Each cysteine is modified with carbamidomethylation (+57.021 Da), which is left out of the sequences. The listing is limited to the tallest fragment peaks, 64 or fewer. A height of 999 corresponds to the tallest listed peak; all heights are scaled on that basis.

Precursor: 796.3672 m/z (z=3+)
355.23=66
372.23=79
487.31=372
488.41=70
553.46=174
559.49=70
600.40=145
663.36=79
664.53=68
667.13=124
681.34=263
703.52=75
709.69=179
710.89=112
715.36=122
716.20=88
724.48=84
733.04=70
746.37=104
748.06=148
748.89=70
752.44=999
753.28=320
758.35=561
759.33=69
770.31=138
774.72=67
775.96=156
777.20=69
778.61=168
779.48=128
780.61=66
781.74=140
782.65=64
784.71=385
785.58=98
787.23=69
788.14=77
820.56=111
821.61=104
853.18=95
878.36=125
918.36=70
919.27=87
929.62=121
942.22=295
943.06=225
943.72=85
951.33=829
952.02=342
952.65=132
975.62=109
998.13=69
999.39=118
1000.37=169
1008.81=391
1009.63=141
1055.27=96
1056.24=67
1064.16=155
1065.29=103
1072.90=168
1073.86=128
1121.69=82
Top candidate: none found
Measured neutral mass: 2386.080 Da

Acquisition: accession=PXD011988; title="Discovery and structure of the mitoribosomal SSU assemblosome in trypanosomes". Sample origin: Trypanosoma brucei brucei TREU927. Recorded for this sample: strain: TREU927; material: affinity-purified mitoribosomal small subunit assembly intermediate. Protein digestion was performed with trypsin. Analysis was carried out on LTQ Orbitrap Elite. Fragments were measured at unit resolution, so match them within 0.5 m/z.